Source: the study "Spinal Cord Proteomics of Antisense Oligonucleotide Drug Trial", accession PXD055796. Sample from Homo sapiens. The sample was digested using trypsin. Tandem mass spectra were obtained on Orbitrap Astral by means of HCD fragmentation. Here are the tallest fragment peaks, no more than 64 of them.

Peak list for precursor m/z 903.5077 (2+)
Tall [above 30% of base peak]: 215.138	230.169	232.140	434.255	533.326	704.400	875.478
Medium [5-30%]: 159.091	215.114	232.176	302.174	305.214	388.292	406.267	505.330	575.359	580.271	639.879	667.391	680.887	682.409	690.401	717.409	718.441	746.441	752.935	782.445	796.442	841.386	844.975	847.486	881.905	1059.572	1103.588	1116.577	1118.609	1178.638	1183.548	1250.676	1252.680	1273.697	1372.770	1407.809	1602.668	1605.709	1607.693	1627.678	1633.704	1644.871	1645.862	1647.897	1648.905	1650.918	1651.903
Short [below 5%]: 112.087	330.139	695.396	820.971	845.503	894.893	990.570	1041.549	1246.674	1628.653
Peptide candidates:
1. (+304.21)-EVPSK(+304.21)EEPSPV (almost certain)
Formula: C68[13C]14H134N14[15N]4O26; Calculated mass: 1805.0068 Da; Precursor error: -3.3 ppm; Explained intensity: 56%; Backbone bonds with an ion: 9 of 10; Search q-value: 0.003; Neutral mass: 1805.001 Da; Termini: one end was not made by the enzyme
Labelled peaks:
215.138: y2
302.174: y3
305.214: whole tag
406.267: a1
434.255: b1
505.330: a2
533.326: b2
575.359: b5^2
639.879: b6^2
695.396: b7-H2O^2
704.400: b7^2
717.409: b4
746.441: internal PSK(+304.21)E
752.935: b8^2
796.442: b9^2
844.975: b10^2
875.478: internal PSK(+304.21)EE
1273.697: y9
1372.770: y10
1407.809: b7